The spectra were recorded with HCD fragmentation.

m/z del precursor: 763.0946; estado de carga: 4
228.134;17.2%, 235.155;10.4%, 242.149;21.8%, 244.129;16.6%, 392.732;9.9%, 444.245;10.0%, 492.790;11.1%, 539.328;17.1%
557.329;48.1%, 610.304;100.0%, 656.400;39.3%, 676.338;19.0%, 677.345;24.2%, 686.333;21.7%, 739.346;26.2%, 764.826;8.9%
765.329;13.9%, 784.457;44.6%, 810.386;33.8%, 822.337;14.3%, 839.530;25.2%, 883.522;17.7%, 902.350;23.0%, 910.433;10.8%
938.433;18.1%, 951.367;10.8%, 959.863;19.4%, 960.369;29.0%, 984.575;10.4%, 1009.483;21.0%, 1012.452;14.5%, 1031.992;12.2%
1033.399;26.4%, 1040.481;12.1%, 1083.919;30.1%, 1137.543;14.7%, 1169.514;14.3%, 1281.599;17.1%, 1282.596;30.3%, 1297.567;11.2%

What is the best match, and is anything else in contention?
KDSLIVQVTFDC[Carbamidomethyl]DC[Carbamidomethyl]AC[Carbamidomethyl]QAQAEPNSHR
ID confidence: confident
Competing matches: none in contention

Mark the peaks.
| m/z | ion |
|---|---|
| 228.134 | int VQ |
| 244.129 | b(2) |
| 392.732 | b(7)²⁺ |
| 444.245 | b(4) |
| 492.790 | b(9)²⁺ |
| 557.329 | b(5) |
| 610.304 | y(5) |
| 656.400 | b(6) |
| 739.346 | y(6) |
| 764.826 | y(13)²⁺ |
| 765.329 | y(13)²⁺ M+1 |
| 784.457 | b(7) |
| 810.386 | y(7) |
| 822.337 | y(14)²⁺ |
| 883.522 | b(8) |
| 902.350 | y(15)²⁺ |
| 938.433 | y(8) |
| 959.863 | y(16)²⁺ |
| 960.369 | y(16)²⁺ M+1 |
| 984.575 | b(9) |
| 1009.483 | y(9) |
| 1033.399 | y(17)²⁺ |
| 1083.919 | y(18)²⁺ |
| 1137.543 | y(10) |
| 1297.567 | y(11) |

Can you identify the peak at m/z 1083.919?
Assignment for m/z 1083.919: y(18)²⁺, i.e. the last 18 residues (TFDCDCACQAQAEPNSHR), charge 2+.

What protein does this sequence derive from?
Integrin beta-3 (ITGB3, P05106), residues 448 to 473.

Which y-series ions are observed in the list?
y5, y6, y7, y8, y9, y10, y11, y13, y14, y15, y16, y17 and y18.